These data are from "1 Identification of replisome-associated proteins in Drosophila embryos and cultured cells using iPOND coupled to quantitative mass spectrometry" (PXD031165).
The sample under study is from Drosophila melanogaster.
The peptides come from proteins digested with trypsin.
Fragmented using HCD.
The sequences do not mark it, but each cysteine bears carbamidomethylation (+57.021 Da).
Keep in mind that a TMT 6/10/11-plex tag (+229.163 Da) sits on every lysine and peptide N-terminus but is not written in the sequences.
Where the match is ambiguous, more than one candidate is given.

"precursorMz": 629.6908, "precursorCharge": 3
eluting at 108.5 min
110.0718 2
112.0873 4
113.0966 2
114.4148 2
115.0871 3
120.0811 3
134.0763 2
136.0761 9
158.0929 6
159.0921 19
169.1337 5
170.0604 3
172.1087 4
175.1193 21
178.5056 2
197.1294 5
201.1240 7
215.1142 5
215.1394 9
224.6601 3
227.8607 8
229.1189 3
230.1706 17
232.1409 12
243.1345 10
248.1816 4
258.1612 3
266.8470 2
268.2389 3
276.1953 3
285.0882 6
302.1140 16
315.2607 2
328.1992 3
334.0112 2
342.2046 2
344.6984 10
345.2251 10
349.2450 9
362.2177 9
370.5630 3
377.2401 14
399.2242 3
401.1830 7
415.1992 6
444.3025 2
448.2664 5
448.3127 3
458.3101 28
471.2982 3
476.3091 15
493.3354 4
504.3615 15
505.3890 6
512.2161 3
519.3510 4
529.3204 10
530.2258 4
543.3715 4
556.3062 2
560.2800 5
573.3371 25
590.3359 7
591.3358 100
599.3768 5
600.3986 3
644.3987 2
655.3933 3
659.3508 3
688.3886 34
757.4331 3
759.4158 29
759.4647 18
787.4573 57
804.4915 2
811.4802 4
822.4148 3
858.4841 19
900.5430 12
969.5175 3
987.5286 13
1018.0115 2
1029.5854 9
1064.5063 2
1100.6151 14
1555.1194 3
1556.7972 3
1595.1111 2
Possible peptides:
* FVDPVLEVWDIIGR (0.99)
Modified residues: only the fixed ones
Molecular formula: C87[13C]4H140N19[15N]O23
Explained intensity: 75%
Bond coverage: 13 of 13
Observed mass: 1886.051 Da
Order not shown by the fragments: none
Interpreted peaks: 591.34 = b3 | 787.46 = b5 | 688.39 = b4 | 759.42 = y6 | 458.31 = y4 | 573.34 = y5 | 175.12 = y1 | 858.48 = y7 | 159.09 = Imm-W | 759.46 = a5 | 230.17 = whole tag | 302.11 = internal WD | 476.31 = b2 | 377.24 = b1 | 1100.62 = y9 | 987.53 = y8 | 232.14 = y2 | 900.54 = b6 | 345.23 = y3 | 243.13 = internal LE | 215.14 = internal LE-CO | 349.25 = a1 | 1029.59 = b7 | 401.18 = internal VWD | 201.12 = internal EV-CO | 415.20 = internal EVW | 158.09 = y1-NH3 | 215.11 = y2-NH3 | 169.13 = internal PV-CO | 197.13 = internal PV | 112.09 = Imm-R-NH3 | 530.23 = internal EVWD | 448.31 = a2 | 328.20 = y3-NH3 | 229.12 = internal EV | 120.08 = Imm-F | 969.52 = y8-H2O | 399.22 = internal DIIG | 556.31 = y5-NH3 | 342.20 = internal VLE